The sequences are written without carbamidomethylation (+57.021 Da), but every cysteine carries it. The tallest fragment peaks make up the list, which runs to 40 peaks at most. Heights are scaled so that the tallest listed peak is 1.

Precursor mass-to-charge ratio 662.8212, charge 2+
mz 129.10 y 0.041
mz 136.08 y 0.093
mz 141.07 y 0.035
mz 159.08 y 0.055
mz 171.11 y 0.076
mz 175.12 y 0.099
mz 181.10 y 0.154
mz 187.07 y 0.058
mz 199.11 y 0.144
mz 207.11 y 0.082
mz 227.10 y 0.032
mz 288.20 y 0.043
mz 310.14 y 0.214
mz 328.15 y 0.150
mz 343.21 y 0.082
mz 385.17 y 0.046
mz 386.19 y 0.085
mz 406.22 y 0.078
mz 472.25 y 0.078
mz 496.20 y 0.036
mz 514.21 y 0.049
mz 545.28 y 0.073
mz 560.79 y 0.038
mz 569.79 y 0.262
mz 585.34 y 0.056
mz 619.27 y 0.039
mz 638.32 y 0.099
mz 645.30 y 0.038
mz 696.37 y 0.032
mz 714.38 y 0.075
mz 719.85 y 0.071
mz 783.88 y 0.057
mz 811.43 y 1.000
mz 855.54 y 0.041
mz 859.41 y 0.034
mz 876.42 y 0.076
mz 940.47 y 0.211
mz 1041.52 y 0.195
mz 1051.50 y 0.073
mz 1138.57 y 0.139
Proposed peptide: GEPTEPEIEARP
Chance of being right: 99%
Mods: none
Formula: C56H89N15O22
Theoretical neutral mass: 1323.6307 Da
Precursor error: -2.1 ppm
Backbone bonds with an ion: 8 of 11
Observed mass: 1323.628 Da
Order not shown by the fragments: G1-E2, A10-P12
Annotation: [(343.21, "y3"), (472.25, "y4"), (585.34, "y5"), (714.38, "y6"), (811.43, "y7"), (406.22, "y7^2"), (940.47, "y8"), (1041.52, "y9"), (1138.57, "y10"), (569.79, "y10^2"), (187.07, "b2"), (385.17, "b4"), (514.21, "b5"), (696.37, "y6-H2O"), (560.79, "y10-H2O^2"), (496.20, "b5-H2O"), (159.08, "a2"), (171.11, "int PT-CO"), (181.10, "int PT-H2O"), (199.11, "int PT"), (227.10, "int EP"), (310.14, "int EPT-H2O"), (328.15, "int EPT")]

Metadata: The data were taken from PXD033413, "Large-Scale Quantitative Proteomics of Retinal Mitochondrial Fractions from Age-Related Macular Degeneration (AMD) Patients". Sample species: Homo sapiens. Experimental condition: material: retinal pigment epithelium, organelle-enriched fraction; clinical group: early AMD (Minnesota Grading System stage 2). Enzyme: trypsin. Acquired on Orbitrap Fusion Lumos.